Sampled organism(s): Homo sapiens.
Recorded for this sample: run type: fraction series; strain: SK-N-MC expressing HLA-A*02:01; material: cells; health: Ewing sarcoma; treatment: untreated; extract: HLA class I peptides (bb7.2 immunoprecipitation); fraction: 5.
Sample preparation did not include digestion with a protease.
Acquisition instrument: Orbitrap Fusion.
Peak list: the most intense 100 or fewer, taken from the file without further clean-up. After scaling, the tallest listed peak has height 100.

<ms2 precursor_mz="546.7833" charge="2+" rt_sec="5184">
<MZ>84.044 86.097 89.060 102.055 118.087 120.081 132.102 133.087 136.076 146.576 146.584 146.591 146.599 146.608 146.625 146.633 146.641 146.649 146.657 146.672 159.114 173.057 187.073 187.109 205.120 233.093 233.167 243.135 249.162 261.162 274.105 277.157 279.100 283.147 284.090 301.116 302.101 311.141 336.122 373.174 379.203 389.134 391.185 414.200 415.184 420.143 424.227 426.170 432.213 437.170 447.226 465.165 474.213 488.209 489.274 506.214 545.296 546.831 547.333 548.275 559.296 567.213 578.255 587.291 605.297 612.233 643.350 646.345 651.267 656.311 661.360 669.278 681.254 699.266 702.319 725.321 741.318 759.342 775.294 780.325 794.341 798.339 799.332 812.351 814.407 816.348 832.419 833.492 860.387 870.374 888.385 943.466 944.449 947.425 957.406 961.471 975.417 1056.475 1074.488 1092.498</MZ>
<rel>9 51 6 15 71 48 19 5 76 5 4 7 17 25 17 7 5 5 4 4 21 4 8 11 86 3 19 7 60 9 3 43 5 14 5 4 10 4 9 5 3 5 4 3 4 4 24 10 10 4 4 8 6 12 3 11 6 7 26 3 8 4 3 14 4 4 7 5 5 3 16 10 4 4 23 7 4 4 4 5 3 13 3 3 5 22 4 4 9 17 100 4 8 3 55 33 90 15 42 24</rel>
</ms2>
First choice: FLGETIGNEL
Estimated probability: 99%
Next best: none close
Formula: C49H77N11O17
Calculated mass: 1091.5499 Da
Precursor error: +2.0 ppm
Bonds covered: 5 of 9
Measured neutral mass: 1091.552 Da
Order not shown by the fragments: F1-L2, G3-E4, T5-I6, G7-N8
Identified fragments: 84.044 [imm E-H2O], 86.097 [imm L/I], 102.055 [imm E], 120.081 [imm F], 132.102 [y1], 233.167 [a2], 243.135 [y2-H2O], 261.162 [b2], 414.200 [y4-H2O], 415.184 [y4-NH3], 432.213 [y4], 447.226 [b4], 643.350 [b6-H2O], 646.345 [y6], 661.360 [b6], 814.407 [b8-H2O], 832.419 [b8], 943.466 [b9-H2O], 944.449 [b9-NH3], 961.471 [b9]
Another precursor seems to contribute: YLFYDGESV (2+), giving 118.087 [y1], 205.120 [y2], 277.157 [b2], 391.185 [y4], 424.227 [b3], 506.214 [y5], 587.291 [b4], 669.278 [y6], 702.319 [b5], 759.342 [b6], 816.348 [y7], 888.385 [b7], 975.417 [b8]